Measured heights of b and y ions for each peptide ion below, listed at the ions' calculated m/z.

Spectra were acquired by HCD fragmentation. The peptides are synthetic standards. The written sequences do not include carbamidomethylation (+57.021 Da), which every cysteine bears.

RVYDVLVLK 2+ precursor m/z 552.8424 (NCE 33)
mz[147.1128] = 42 [y1]
mz[260.1969] = 45 [y2]
mz[317.1714] = 2 [b5++]
mz[359.2653] = 7 [y3]
mz[373.7134] = 4 [b6++]
mz[423.2476] = 1 [b7++]
mz[472.3493] = 2 [y4]
mz[534.2671] = 35 [b4]
mz[571.4178] = 6 [y5]
mz[633.3355] = 52 [b5]
mz[746.4196] = 100 [b6]
mz[845.4880] = 96 [b7]
mz[849.5081] = 1 [y7]
mz[948.5764] = 1 [y8]
mz[958.5720] = 29 [b8]

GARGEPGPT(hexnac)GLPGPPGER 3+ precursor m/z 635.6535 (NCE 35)
mz[175.1190] = 19 [y1]
mz[278.1479] = 13 [y5++]
mz[285.1670] = 9 [b3]
mz[355.1850] = 21 [y7++]
mz[361.6826] = 1 [b8++]
mz[458.2358] = 9 [y4]
mz[471.2310] = 34 [b5]
mz[555.2885] = 15 [y5]
mz[612.3100] = 16 [y6]
mz[625.3052] = 12 [b7]
mz[709.3628] = 100 [y7]
mz[822.4468] = 2 [y8]
mz[879.4683] = 7 [y9]
mz[1196.5906] = 1 [b11]

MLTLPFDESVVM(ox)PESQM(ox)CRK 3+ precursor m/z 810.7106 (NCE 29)
mz[147.1128] = 12 [y1]
mz[245.1318] = 54 [b2]
mz[346.1795] = 80 [b3]
mz[459.2636] = 8 [b4]
mz[526.2366] = 8 [y8++]
mz[698.8227] = 5 [y11++]
mz[742.3387] = 10 [y12++]
mz[806.8600] = 8 [y13++]
mz[825.3705] = 12 [y6]
mz[864.3735] = 15 [y14++]
mz[937.9077] = 9 [y15++]
mz[986.4341] = 100 [y16++]
mz[1034.4863] = 6 [b9]
mz[1042.9761] = 11 [y17++]
mz[1051.4659] = 54 [y8]
mz[1093.5000] = 12 [y18++]
mz[1198.5013] = 12 [y9]
mz[1297.5697] = 11 [y10]

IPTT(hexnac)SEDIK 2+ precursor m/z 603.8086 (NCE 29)
mz[147.1128] = 17 [y1]
mz[211.1441] = 26 [b2]
mz[260.1969] = 95 [y2]
mz[312.1918] = 6 [b3]
mz[375.2238] = 6 [y3]
mz[504.2664] = 4 [y4]
mz[547.2666] = 100 [y8++]
mz[591.2985] = 10 [y5]
mz[895.4255] = 13 [y6]
mz[947.4204] = 13 [b7]
mz[996.4731] = 51 [y7]
mz[1093.5259] = 45 [y8]

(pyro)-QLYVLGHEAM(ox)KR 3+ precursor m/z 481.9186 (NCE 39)
mz[175.1190] = 43 [y1]
mz[225.1234] = 10 [b2]
mz[303.2139] = 12 [y2]
mz[388.1867] = 27 [b3]
mz[394.1976] = 100 [y6++]
mz[422.7083] = 91 [y7++]
mz[450.2493] = 8 [y3]
mz[462.2347] = 2 [b8++]
mz[479.2504] = 74 [y8++]
mz[487.2551] = 2 [b4]
mz[521.2864] = 46 [y4]
mz[528.7845] = 22 [y9++]
mz[610.3162] = 5 [y10++]
mz[650.3290] = 75 [y5]
mz[787.3879] = 6 [y6]
mz[844.4094] = 21 [y7]
mz[957.4935] = 6 [y8]

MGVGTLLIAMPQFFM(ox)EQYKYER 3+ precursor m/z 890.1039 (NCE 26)
mz[175.1190] = 6 [y1]
mz[189.0692] = 14 [b2]
mz[288.1376] = 10 [b3]
mz[304.1616] = 3 [y2]
mz[345.1591] = 3 [b4]
mz[446.2068] = 5 [b5]
mz[467.2249] = 6 [y3]
mz[559.2908] = 9 [b6]
mz[595.3198] = 5 [y4]
mz[655.2977] = 2 [y9++]
mz[672.3749] = 12 [b7]
mz[728.8319] = 3 [y10++]
mz[758.3832] = 3 [y5]
mz[785.4590] = 7 [b8]
mz[792.8612] = 2 [y11++]
mz[841.3876] = 100 [y12++]
mz[856.4961] = 4 [b9]
mz[886.4418] = 4 [y6]
mz[906.9078] = 45 [y13++]
mz[942.4264] = 66 [y14++]
mz[987.5366] = 4 [b10]
mz[998.9684] = 80 [y15++]
mz[1015.4843] = 4 [y7]
mz[1055.5105] = 66 [y16++]
mz[1112.0525] = 27 [y17++]
mz[1162.5763] = 8 [y18++]
mz[1191.0870] = 27 [y19++]
mz[1240.6212] = 3 [y20++]
mz[1269.1320] = 5 [y21++]
mz[1309.5881] = 7 [y9]
mz[1456.6566] = 4 [y10]
mz[1681.7679] = 17 [y12]

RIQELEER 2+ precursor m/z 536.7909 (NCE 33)
mz[175.1190] = 64 [y1]
mz[304.1616] = 100 [y2]
mz[398.2510] = 6 [b3]
mz[527.2936] = 31 [b4]
mz[546.2882] = 17 [y4]
mz[640.3777] = 25 [b5]
mz[675.3308] = 8 [y5]
mz[769.4203] = 91 [b6]
mz[803.3893] = 23 [y6]
mz[898.4629] = 38 [b7]
mz[916.4734] = 33 [y7]

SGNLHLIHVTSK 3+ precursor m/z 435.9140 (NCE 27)
mz[145.0608] = 33 [b2]
mz[147.1128] = 16 [y1]
mz[234.1448] = 20 [y2]
mz[255.1270] = 1 [b5++]
mz[259.1037] = 27 [b3]
mz[286.1635] = 27 [y5++]
mz[311.6690] = 2 [b6++]
mz[335.1925] = 34 [y3]
mz[342.7056] = 7 [y6++]
mz[372.1878] = 4 [b4]
mz[399.2476] = 15 [y7++]
mz[434.2609] = 44 [y4]
mz[436.7405] = 40 [b8++]
mz[467.7771] = 100 [y8++]
mz[486.2747] = 9 [b9++]
mz[509.2467] = 12 [b5]
mz[524.3191] = 37 [y9++]
mz[536.7985] = 11 [b10++]
mz[571.3198] = 38 [y5]
mz[580.3146] = 8 [b11++]
mz[581.3406] = 54 [y10++]
mz[609.8513] = 73 [y11++]
mz[622.3307] = 18 [b6]
mz[684.4039] = 22 [y6]
mz[735.4148] = 16 [b7]
mz[797.4880] = 26 [y7]
mz[872.4737] = 6 [b8]
mz[934.5469] = 6 [y8]